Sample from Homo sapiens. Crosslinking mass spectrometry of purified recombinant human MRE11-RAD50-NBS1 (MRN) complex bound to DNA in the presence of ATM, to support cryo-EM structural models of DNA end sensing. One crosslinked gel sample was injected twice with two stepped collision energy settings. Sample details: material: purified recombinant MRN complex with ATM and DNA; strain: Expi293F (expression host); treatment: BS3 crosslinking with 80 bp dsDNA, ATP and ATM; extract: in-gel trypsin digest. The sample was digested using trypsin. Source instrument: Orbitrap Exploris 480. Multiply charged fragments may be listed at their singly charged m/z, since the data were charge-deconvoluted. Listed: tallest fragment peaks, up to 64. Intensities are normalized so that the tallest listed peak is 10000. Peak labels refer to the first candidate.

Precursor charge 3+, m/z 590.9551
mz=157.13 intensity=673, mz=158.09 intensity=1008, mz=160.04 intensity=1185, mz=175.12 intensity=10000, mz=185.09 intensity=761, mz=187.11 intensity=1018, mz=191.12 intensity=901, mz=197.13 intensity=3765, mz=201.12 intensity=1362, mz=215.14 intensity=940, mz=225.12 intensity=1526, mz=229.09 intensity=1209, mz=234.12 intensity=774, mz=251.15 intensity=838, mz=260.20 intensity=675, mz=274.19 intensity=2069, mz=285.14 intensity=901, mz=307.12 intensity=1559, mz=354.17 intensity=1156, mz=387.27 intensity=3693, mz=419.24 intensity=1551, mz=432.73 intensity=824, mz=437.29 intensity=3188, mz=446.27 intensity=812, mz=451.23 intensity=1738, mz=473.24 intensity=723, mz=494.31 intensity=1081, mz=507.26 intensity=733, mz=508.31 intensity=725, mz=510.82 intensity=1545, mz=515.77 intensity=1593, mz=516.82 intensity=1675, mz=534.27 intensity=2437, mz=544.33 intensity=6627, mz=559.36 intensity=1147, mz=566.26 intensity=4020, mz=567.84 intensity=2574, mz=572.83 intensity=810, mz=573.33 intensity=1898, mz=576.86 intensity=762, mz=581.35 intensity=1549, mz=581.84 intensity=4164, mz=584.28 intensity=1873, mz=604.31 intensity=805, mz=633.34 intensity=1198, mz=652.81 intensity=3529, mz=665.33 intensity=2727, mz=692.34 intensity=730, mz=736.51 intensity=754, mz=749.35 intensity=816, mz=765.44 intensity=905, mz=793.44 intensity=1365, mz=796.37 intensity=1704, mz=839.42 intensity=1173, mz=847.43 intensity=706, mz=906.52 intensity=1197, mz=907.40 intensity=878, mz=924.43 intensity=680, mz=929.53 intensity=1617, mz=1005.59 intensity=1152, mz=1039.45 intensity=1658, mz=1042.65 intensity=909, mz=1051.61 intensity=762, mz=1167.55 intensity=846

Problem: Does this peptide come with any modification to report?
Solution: Affirmative: cyclisation to pyroglutamate on the N-terminus, oxidation on M9 and oxidation on M13.

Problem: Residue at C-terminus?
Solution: Arginine (R)

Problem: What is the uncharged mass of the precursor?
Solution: 1769.843 Da, the result of (m/z minus 1.00728) times 3.

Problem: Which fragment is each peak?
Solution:
158.09: y1-NH3
175.12: y1
197.13: a2
225.12: b2
354.17: b3
473.24: y11+++
584.28: y9++
604.31: b5
652.81: y10++
796.37: y6
847.43: b7
907.40: y7-NH3
924.43: y7
1039.45: y8
1167.55: y9

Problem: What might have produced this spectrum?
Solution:
1. [Gln->pyro-Glu]-QLELHKDQM[Oxidation]VDIM[Oxidation]R [high]